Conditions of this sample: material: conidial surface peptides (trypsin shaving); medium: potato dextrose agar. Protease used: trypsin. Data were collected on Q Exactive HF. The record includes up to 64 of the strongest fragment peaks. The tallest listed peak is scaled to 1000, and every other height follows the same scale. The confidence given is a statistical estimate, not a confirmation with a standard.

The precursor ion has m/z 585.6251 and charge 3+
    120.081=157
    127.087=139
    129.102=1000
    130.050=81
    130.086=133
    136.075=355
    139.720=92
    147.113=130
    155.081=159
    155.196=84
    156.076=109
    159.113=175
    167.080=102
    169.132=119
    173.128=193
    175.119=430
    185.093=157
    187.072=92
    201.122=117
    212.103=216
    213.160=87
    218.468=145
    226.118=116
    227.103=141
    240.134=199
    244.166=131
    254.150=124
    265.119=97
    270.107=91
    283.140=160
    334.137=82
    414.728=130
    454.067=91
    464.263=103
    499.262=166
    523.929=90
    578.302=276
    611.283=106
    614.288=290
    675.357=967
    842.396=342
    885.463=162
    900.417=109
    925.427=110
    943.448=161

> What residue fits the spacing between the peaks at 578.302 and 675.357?
The gap comes to 97.055. The residue that fits is proline (P), residue mass 97.053.

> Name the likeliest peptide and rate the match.
RVQDDIDTHPNAAFR, high, 99%

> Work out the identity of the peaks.
675.357  y6
175.119  y1
842.396  b7
614.288  b5
578.302  y5
499.262  b4
943.448  b8
283.140  int. PNA
120.081  b2-NH3++
464.263  y4